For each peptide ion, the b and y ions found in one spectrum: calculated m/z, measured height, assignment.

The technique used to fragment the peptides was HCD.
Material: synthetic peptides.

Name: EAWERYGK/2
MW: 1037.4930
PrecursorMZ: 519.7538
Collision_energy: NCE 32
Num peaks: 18
147.113 18 y1
201.087 17 b2
204.134 21 y2
262.153 1 y4++
326.674 3 y5++
336.659 1 b5++
367.198 15 y3
387.166 4 b3
419.714 80 y6++
455.233 46 y7++
516.209 1 b4
523.299 44 y4
652.341 84 y5
672.310 8 b5
835.373 5 b6
838.421 100 y6
892.395 26 b7
909.458 15 y7

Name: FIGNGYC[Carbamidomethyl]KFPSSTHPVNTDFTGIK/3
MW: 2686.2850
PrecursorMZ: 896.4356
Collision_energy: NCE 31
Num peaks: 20
147.113 22 y1
261.160 9 b2
317.218 12 y3
418.266 14 y4
546.290 26 y10++
565.334 22 y5
614.820 16 y11++
800.902 48 y15++
847.393 19 b15++
874.436 25 y16++
895.452 20 y8
896.927 95 b16++
994.520 13 y9
1018.499 26 y18++
1061.986 21 b19++
1087.503 18 b9
1091.573 100 y10
1214.073 22 y22++
1214.555 33 b22++
1600.797 14 y15

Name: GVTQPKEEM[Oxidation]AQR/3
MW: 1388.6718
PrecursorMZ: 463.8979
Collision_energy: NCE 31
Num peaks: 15
157.097 15 b2
175.119 4 y1
258.145 3 b3
303.178 3 y2
374.215 7 y3
454.219 9 y7++
502.745 100 y8++
521.250 4 y4
566.774 1 y9++
608.287 3 b11++
617.298 22 y10++
650.293 5 y5
779.335 13 y6
907.430 4 y7
1004.483 18 y8

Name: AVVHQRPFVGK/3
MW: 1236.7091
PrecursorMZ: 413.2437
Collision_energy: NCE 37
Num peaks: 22
147.113 41 y1
171.113 70 b2
204.134 85 y2
270.181 1 b3
274.166 1 y5++
303.203 26 y3
346.204 5 b6++
352.216 2 y6++
394.730 2 b7++
407.240 6 b4
416.245 15 y7++
450.271 6 y4
468.264 9 b8++
484.775 100 y8++
534.309 12 y9++
535.299 2 b5
546.309 1 b10++
547.324 25 y5
691.400 1 b6
831.484 94 y7
935.521 4 b8
968.542 14 y8

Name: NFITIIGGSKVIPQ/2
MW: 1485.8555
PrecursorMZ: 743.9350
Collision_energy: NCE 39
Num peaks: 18
147.076 28 y1
244.129 100 y2
262.119 42 b2
375.203 24 b3
393.229 1 y8++
476.250 13 b4
506.314 1 y10++
584.377 1 y5
589.334 4 b5
702.419 1 b6
785.452 1 y8
898.536 1 y9
903.493 1 b9
1031.588 1 b10
1112.667 2 y11
1130.657 5 b11
1225.751 1 y12
1243.741 1 b12

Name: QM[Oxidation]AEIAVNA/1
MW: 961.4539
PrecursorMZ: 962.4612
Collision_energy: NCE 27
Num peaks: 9
204.098 10 y2
276.101 35 b2
303.166 7 y3
347.138 26 b3
476.181 96 b4
589.265 81 b5
660.302 100 b6
759.371 86 b7
873.413 27 b8

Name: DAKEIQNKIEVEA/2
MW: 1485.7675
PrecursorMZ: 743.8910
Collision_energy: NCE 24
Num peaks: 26
187.071 3 b2
219.098 14 y2
315.166 11 b3
318.166 19 y3
444.209 28 b4
447.209 9 y4
464.248 3 b8++
520.790 6 b9++
557.293 31 b5
560.293 4 y5
585.312 44 b10++
634.846 74 b11++
650.859 27 y11++
685.352 33 b6
686.378 27 y12++
688.388 6 y6
699.367 100 b12++
799.394 10 b7
802.430 9 y7
927.489 10 b8
930.489 15 y8
1040.573 18 b9
1043.573 13 y9
1169.616 17 b10
1172.616 12 y10
1268.684 12 b11

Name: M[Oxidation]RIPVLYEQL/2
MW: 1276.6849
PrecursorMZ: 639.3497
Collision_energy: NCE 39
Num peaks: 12
132.102 15 y1
260.160 11 y2
304.144 13 b2
307.178 3 b5++
363.720 2 b6++
417.228 15 b3
445.252 1 b7++
514.281 2 b4
613.349 62 b5
726.433 100 b6
889.496 21 b7
1018.539 11 b8

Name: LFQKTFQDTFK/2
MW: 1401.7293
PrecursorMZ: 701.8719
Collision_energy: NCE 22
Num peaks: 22
147.113 21 y1
261.160 31 b2
294.181 14 y2
389.218 42 b3
395.229 42 y3
507.766 6 y8++
510.256 10 y4
517.313 17 b4
555.285 4 b9++
571.796 87 y9++
618.361 11 b5
638.314 15 y5
645.330 61 y10++
765.429 5 b6
785.383 35 y6
886.430 100 y7
893.488 9 b7
1008.515 33 b8
1014.525 52 y8
1109.563 12 b9
1142.584 35 y9
1256.631 10 b10